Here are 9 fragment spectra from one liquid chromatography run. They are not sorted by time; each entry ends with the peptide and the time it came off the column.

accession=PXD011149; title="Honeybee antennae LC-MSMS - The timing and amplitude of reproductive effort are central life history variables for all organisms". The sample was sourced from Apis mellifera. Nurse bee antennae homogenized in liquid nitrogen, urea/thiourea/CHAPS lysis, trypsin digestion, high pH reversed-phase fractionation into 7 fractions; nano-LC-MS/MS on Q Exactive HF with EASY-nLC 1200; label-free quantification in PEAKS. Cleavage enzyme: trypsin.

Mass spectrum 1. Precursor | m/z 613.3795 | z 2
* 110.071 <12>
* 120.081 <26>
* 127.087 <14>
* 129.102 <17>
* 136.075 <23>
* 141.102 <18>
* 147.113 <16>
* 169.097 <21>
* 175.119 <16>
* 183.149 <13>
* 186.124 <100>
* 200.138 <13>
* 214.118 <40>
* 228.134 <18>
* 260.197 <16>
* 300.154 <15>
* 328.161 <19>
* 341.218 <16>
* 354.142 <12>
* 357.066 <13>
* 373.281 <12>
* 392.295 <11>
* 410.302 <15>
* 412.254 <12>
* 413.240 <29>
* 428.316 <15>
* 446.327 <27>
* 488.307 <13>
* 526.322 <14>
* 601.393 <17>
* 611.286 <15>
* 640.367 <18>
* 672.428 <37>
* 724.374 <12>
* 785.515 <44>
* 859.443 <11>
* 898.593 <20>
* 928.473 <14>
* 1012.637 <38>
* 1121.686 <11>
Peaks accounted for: 129.102 (y(1)-H2O) | 147.113 (y(1)) | 186.124 (a(2)) | 200.138 (internal NL-CO) | 214.118 (b(2)) | 228.134 (internal NL) | 260.197 (y(2)) | 300.154 (internal ALD) | 328.161 (b(3)) | 341.218 (internal NLL) | 373.281 (y(3)) | 412.254 (internal NLLA) | 413.240 (internal LALD) | 488.307 (y(4)) | 601.393 (y(5)) | 672.428 (y(6)) | 785.515 (y(7)) | 898.593 (y(8)) | 1012.637 (y(9))
Interpretation: NVNLLALDILK, probability 99%
Elution time: 86.3 minutes

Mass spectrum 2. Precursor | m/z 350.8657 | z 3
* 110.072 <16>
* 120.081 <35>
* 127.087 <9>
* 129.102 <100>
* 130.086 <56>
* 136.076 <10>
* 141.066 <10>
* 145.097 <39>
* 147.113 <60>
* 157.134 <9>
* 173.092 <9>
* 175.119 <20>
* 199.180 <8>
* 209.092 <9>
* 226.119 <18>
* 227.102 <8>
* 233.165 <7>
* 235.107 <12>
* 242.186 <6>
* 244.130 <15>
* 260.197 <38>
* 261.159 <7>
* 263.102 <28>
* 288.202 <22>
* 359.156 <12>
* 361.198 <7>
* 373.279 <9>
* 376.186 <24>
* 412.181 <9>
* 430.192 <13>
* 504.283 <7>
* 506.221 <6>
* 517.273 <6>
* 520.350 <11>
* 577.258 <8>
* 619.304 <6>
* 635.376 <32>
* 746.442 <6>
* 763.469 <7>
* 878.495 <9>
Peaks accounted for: 120.081 (imm(F)) | 129.102 (y(1)-H2O) | 130.086 (y(1)-NH3) | 145.097 (a(2)) | 147.113 (y(1)) | 173.092 (b(2)) | 233.165 (internal FL-CO) | 235.107 (internal DF-CO) | 242.186 (y(2)-H2O) | 244.130 (internal DK) | 260.197 (y(2)) | 261.159 (internal FL) | 263.102 (internal DF) | 359.156 (internal DKD) | 373.279 (y(3)) | 376.186 (internal DFL) | 430.192 (internal ADKD) | 504.283 (internal KDFL) | 506.221 (internal DKDF) | 520.350 (y(4)) | 635.376 (y(5)) | 746.442 (y(6)-NH3) | 763.469 (y(6)) | 878.495 (y(7))
Interpretation: TADKDFLLK, probability 99%
Elution time: 25.1 minutes

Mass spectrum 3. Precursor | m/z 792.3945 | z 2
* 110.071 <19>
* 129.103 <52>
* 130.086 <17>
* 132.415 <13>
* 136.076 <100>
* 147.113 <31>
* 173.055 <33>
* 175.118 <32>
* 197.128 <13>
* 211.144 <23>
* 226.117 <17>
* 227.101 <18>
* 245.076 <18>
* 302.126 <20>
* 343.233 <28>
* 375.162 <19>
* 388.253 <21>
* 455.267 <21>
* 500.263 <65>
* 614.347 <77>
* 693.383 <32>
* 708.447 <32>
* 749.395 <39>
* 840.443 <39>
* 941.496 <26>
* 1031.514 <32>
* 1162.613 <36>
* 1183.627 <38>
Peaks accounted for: 129.103 (y(1)-H2O) | 130.086 (y(1)-NH3) | 147.113 (y(1)) | 173.055 (b(2)) | 388.253 (y(3)) | 500.263 (y(4)-NH3) | 614.347 (y(5)) | 840.443 (y(7)) | 941.496 (y(8)) | 1183.627 (y(10))
Interpretation: GDEVLETPEPELQK, probability 99%
Elution time: 32.8 minutes

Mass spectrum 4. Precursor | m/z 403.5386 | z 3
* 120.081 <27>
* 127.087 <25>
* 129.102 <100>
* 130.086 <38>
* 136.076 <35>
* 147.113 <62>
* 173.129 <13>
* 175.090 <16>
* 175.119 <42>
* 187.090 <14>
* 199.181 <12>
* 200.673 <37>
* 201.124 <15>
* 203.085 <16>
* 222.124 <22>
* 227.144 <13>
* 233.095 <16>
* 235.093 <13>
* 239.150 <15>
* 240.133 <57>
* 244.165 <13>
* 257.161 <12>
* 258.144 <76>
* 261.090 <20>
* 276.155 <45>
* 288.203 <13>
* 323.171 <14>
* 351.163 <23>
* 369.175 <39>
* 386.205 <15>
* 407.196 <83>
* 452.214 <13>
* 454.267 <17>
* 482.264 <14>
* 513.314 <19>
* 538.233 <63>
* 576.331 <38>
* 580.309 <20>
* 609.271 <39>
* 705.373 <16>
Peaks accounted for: 120.081 (b(2)-H2O++) | 129.102 (y(1)-H2O) | 130.086 (y(1)-NH3) | 147.113 (y(1)) | 175.090 (internal AM-CO) | 203.085 (internal AM) | 233.095 (internal ME-CO) | 239.150 (b(2)-H2O) | 240.133 (b(2)-NH3) | 257.161 (b(2)) | 258.144 (y(2)-H2O) | 261.090 (internal ME) | 276.155 (y(2)) | 369.175 (b(3)-NH3) | 386.205 (b(3)) | 407.196 (y(3)) | 482.264 (b(4)-NH3) | 538.233 (y(4)) | 609.271 (y(5))
Interpretation: QKELTAMMEK, probability 99%
Elution time: 22.8 minutes

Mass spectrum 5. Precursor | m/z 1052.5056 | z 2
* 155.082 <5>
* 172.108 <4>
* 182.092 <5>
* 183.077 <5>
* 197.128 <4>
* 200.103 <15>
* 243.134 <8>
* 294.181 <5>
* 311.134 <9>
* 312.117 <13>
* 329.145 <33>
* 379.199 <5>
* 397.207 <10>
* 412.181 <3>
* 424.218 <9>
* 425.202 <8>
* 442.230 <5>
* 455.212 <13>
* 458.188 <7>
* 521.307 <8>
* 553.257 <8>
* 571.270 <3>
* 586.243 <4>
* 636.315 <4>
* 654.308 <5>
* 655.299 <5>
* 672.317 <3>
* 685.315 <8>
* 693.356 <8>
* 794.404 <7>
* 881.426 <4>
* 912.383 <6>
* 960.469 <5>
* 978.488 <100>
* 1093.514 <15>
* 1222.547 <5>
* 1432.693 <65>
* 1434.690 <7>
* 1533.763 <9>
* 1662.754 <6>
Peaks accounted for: 172.108 (a(2)) | 182.092 (b(2)-H2O) | 183.077 (b(2)-NH3) | 200.103 (b(2)) | 243.134 (internal EI) | 294.181 (y(2)) | 311.134 (b(3)-H2O) | 312.117 (b(3)-NH3) | 329.145 (b(3)) | 424.218 (b(4)-H2O) | 425.202 (b(4)-NH3) | 442.230 (b(4)) | 455.212 (internal PLED) | 458.188 (internal PSTGD) | 521.307 (y(4)) | 553.257 (b(5)-H2O) | 571.270 (b(5)) | 586.243 (internal PSTGDQ) | 654.308 (b(6)-H2O) | 672.317 (b(6)) | 693.356 (y(6)) | 794.404 (y(7)) | 881.426 (y(8)) | 960.469 (y(9)-H2O) | 978.488 (y(9)) | 1093.514 (y(10)) | 1222.547 (y(11)) | 1432.693 (y(13))
Interpretation: QAEIETPLEDPSTGDQVFK, probability 99%
Elution time: 55.5 minutes

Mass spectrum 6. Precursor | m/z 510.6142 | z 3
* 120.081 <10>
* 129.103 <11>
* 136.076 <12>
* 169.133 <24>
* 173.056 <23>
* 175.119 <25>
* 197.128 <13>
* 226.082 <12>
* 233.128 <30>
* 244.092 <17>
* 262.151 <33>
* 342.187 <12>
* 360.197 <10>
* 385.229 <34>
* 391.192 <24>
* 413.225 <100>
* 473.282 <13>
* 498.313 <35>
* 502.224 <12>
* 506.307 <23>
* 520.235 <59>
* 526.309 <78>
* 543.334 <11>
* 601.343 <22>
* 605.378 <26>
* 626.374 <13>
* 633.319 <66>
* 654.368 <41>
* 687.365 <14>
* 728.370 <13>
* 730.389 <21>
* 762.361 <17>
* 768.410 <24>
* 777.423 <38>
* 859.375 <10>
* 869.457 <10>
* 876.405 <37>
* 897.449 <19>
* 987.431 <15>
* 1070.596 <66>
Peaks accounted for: 120.081 (b(2)-H2O++) | 175.119 (y(1)) | 360.197 (y(3)) | 473.282 (y(4)) | 601.343 (y(5)) | 687.365 (b(6)) | 730.389 (y(6))
Interpretation: KQTSIEIEQLNAR, probability 99%
Likely also present: RANALQNELEESR, 3+, precursor 510.59. Ions: 262.151 (y(2)) | 342.187 (b(3)) | 391.192 (y(3)) | 413.225 (b(4)) | 520.235 (y(4)) | 526.309 (b(5)) | 633.319 (y(5)) | 654.368 (b(6)) | 762.361 (y(6)) | 768.410 (b(7)) | 876.405 (y(7)) | 897.449 (b(8))
Elution time: 30.5 minutes

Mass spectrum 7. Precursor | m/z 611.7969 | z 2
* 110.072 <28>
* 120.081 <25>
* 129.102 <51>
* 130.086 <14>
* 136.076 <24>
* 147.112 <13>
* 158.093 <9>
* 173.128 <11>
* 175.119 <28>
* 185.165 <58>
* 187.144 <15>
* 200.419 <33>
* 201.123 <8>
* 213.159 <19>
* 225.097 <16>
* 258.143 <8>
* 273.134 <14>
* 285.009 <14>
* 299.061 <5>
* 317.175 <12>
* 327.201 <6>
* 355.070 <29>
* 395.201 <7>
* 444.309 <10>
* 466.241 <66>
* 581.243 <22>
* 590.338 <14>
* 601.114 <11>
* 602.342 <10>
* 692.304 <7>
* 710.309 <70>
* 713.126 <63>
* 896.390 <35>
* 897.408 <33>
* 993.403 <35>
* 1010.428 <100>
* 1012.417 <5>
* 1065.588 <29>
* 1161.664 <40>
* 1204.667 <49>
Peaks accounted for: 136.076 (imm(Y)) | 158.093 (y(1)-NH3) | 175.119 (y(1)) | 185.165 (a(2)) | 213.159 (b(2)) | 327.201 (b(3)) | 395.201 (y(3)) | 466.241 (y(4)) | 692.304 (y(6)-H2O) | 710.309 (y(6)) | 896.390 (y(7)) | 993.403 (y(8)-NH3) | 1010.428 (y(8))
Interpretation: LVNWEDAGYR, probability 99%
Elution time: 36.9 minutes

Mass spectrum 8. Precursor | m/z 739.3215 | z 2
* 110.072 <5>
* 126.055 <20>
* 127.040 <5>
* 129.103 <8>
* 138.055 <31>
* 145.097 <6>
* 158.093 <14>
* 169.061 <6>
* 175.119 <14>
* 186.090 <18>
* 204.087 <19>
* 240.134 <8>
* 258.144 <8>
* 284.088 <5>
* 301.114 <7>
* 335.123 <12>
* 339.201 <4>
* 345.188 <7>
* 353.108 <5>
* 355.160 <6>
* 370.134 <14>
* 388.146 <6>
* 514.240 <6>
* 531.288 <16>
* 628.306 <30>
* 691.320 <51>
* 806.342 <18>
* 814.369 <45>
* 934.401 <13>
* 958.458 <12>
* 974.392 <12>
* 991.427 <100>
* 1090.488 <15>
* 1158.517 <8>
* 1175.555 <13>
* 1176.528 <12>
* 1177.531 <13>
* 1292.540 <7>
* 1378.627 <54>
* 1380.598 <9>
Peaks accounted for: 158.093 (a(2)) | 169.061 (b(2)-NH3) | 175.119 (y(1)) | 186.090 (b(2)) | 284.088 (b(3)-NH3) | 301.114 (b(3)) | 370.134 (b(4)-H2O) | 388.146 (b(4)) | 531.288 (y(5)) | 691.320 (y(6)) | 806.342 (y(7)) | 934.401 (y(8)) | 974.392 (y(9)-NH3) | 991.427 (y(9)) | 1090.488 (y(10)) | 1177.531 (y(11)) | 1292.540 (y(12))
Interpretation: NADSVGQDC(cam)PSTAR, probability 99%
Elution time: 9.6 minutes

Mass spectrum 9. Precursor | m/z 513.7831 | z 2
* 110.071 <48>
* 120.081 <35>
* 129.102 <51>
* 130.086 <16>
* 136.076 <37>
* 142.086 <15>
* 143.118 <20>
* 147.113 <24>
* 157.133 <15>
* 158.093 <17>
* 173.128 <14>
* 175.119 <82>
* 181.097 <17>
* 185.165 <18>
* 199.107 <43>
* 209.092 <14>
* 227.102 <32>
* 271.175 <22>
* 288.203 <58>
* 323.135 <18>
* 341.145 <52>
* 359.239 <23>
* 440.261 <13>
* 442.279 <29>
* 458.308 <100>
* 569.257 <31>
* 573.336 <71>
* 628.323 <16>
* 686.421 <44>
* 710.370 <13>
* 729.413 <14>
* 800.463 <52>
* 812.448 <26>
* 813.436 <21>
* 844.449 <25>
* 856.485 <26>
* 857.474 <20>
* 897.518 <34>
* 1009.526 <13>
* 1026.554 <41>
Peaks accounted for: 158.093 (y(1)-NH3) | 175.119 (y(1)) | 271.175 (y(2)-NH3) | 288.203 (y(2)) | 359.239 (y(3)) | 458.308 (y(4)) | 569.257 (b(5)) | 897.518 (y(8)) | 1026.554 (parent)
Interpretation: ELDPNVALR, probability 99%
Elution time: 33.3 minutes